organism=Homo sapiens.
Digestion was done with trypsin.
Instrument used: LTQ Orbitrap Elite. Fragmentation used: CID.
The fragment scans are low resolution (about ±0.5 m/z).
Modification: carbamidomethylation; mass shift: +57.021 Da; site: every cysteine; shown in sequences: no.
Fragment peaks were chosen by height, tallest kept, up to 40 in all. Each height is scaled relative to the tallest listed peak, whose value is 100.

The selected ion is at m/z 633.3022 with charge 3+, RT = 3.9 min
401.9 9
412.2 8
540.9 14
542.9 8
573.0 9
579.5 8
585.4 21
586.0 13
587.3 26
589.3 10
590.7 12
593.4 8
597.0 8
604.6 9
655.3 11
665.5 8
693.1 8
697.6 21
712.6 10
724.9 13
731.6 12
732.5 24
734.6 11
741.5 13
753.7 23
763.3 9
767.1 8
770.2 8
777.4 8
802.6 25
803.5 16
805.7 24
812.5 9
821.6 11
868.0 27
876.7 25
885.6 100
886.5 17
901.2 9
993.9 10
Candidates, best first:
1. KCQSWSSMTPHRHQK | 0.99
Molecular formula: C79H124N28O23S2 | Monoisotopic mass: 1896.8836 Da | Share of listed intensity explained: 38% | Cleavages seen: 7 of 14 | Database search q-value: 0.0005 | Species: Homo sapiens
Annotated peaks: 401.9 [y6(2+)], 412.2 [y3], 741.5 [y12(2+)], 777.4 [b6], 802.6 [y6], 803.5 [y6 M+1], 805.7 [y13(2+)], 812.5 [b13(2+)], 876.7 [b14(2+) or y14-H2O(2+)], 885.6 [y14(2+)]